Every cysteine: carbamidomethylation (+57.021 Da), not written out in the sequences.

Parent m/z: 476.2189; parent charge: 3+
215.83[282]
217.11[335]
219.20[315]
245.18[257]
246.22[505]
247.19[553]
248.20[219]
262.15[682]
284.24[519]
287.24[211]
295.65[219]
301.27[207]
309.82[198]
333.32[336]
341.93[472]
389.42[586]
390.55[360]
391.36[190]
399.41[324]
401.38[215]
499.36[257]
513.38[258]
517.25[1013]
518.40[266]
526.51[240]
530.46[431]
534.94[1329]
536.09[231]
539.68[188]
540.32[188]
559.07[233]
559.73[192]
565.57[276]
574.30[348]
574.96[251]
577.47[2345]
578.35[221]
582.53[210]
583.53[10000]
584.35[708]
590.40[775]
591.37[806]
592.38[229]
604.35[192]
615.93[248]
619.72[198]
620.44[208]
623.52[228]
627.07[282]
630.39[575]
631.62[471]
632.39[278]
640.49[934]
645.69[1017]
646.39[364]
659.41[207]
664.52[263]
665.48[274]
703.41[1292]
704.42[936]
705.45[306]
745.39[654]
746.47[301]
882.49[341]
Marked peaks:
517.25 y5
630.39 y6 +L
745.39 y7 +D
882.49 y8 +H
534.94 y9²⁺ +W
583.53 y10²⁺ +P
640.49 y11²⁺ +N
262.15 b2 +M(+15.99)N
518.40 y5 M+1
746.47 y7 M+1
Top candidate: M(+15.99)NPWHDLSPGEK (prob. 0.99)
Monoisotopic mass: 1425.6347 Da | Mass error: +0.1 ppm | Intensity explained: 43% | Cleavages seen: 7 of 11 | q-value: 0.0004 | Source protein: Inorganic pyrophosphatase (ppa, A0A1Z3NBQ6) | Measured neutral mass: 1425.635 Da | Residues whose order the peaks leave open: S8-K12

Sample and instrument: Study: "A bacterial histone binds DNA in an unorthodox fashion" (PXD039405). Sample conditions: organism: Bdellovibrio bacteriovorus; material: cells; extract: sucrose gradient top fraction (soluble cytosolic proteins); method: LTQ Orbitrap Velos, CID, 120 min stepped gradient. Cleavage enzyme: trypsin. Fragmentation type: CID. Fragment masses are of low resolution, good to about 0.5 m/z.